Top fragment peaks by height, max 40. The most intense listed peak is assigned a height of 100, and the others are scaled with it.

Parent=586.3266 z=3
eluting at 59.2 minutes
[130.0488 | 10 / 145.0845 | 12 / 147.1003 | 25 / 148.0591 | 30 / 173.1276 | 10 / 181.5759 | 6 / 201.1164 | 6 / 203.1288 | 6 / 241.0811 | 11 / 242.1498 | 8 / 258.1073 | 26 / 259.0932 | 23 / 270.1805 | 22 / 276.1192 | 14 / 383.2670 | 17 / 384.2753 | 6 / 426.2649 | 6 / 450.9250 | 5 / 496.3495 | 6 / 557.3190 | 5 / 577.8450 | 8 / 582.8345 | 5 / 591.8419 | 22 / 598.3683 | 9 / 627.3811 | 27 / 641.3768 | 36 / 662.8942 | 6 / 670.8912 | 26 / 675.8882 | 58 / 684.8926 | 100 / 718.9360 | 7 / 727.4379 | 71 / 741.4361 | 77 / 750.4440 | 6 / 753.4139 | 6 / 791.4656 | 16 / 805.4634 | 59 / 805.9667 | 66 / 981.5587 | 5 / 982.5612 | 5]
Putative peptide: RQLSLPRFPSVSLQE, confident
Elemental formula: C78H129N23O23 | Calculated mass: 1755.9632 Da | Precursor mass error: -3.0 ppm | Protein: Proline-rich protein 4 (PRR4, Q16378) | Species: Homo sapiens | Observed mass: 1755.958 Da | Stretches of unproven order: R1-L5, P6-R7, F8-S10
Annotated peaks:
[130.0488 | 10 y1-H2O / 145.0845 | 12 unknown / 147.1003 | 25 unknown / 148.0591 | 30 y1 / 173.1276 | 10 unknown / 181.5759 | 6 unknown / 201.1164 | 6 unknown / 203.1288 | 6 unknown / 241.0811 | 11 unknown / 242.1498 | 8 QL internal / 258.1073 | 26 y2-H2O / 259.0932 | 23 y2-NH3 / 270.1805 | 22 unknown / 276.1192 | 14 y2 / 383.2670 | 17 unknown / 384.2753 | 6 unknown / 426.2649 | 6 b7 2+ / 450.9250 | 5 unknown / 496.3495 | 6 unknown / 557.3190 | 5 unknown / 577.8450 | 8 unknown / 582.8345 | 5 b10-H2O 2+ / 591.8419 | 22 b10 2+ / 598.3683 | 9 b5 / 627.3811 | 27 unknown / 641.3768 | 36 b11 2+ / 662.8942 | 6 unknown / 670.8912 | 26 unknown / 675.8882 | 58 b12-H2O 2+ / 684.8926 | 100 b12 2+ / 718.9360 | 7 unknown / 727.4379 | 71 unknown / 741.4361 | 77 b13 2+ / 750.4440 | 6 unknown / 753.4139 | 6 unknown / 791.4656 | 16 unknown / 805.4634 | 59 b14 2+ / 805.9667 | 66 b14 2+ 13C / 981.5587 | 5 b8-NH3 / 982.5612 | 5 b8-NH3 13C]

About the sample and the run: The biological source of the sample is Homo sapiens. Conditions of this sample: material: tear fluid; extract: endogenous peptides (10 kDa filtrate). No protease was used to prepare these peptides. The mass spectrometer used was Orbitrap Eclipse, with HCD as the fragmentation method.